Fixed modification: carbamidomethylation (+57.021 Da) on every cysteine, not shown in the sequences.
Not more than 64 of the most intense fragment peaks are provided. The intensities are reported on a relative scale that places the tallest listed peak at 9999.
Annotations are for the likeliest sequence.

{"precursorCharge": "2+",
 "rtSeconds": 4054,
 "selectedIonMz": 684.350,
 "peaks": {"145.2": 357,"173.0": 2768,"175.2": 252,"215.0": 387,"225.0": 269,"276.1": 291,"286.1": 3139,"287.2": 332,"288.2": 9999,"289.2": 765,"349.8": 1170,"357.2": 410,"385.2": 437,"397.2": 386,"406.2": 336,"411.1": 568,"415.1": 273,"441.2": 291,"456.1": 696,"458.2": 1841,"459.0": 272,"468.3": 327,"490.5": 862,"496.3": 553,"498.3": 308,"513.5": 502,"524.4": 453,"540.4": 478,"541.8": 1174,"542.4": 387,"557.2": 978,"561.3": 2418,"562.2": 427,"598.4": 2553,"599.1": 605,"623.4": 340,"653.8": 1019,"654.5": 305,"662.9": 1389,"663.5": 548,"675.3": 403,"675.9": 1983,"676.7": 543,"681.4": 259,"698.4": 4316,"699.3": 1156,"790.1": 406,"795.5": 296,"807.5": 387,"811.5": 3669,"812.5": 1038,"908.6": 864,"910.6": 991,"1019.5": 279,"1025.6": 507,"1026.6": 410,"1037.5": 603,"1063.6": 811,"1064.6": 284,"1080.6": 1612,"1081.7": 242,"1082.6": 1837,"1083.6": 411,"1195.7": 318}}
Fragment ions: 288.2 = y(2) | 698.4 = y(6) | 811.5 = y(7) | 286.1 = b(2) | 173.0 = b(1) | 598.4 = y(11)++ | 561.3 = y(5) | 458.2 = b(4) | 1082.6 = y(10) | 1080.6 = b(10) | 541.8 = y(10)++ | 349.8 = y(6)++ | 699.3 = y(6) iso1 | 812.5 = y(7) iso1 | 910.6 = y(8) | 557.2 = b(5) | 490.5 = y(4) | 1025.6 = y(9) | 385.2 = y(3)-H2O | 562.2 = y(5) iso1 | 1083.6 = y(10) iso1 | 1026.6 = y(9) iso1 | 807.5 = b(7) | 145.2 = a(1) | 406.2 = y(7)++ | 1195.7 = y(11) | 459.0 = b(4) iso1 | 681.4 = y(6)-NH3 | 175.2 = y(1) | 1081.7 = b(10) iso1
Best match: [+43.0058]-EIGDVIHASDLR
Estimated probability: 90%
Molecular formula: C57H94N18O21; Calculated monoisotopic mass: 1366.6841 Da; Intensity explained: 72%; Cleavages seen: 10 of 11; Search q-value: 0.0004; Species: Methylorubrum extorquens; Measured neutral mass: 1366.685 Da; Order not shown by the fragments: S9-D10

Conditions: The sample is from Methylorubrum extorquens PA1. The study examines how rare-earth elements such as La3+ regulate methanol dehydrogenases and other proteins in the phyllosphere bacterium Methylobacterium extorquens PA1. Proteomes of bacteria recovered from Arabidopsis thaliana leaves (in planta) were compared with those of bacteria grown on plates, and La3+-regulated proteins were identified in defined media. The sample: strain: PA1; material: bacterial cells. Digest: trypsin. MS instrument: Orbitrap Fusion | fragmentation: HCD. MS2 resolution: low (0.5 m/z tolerance).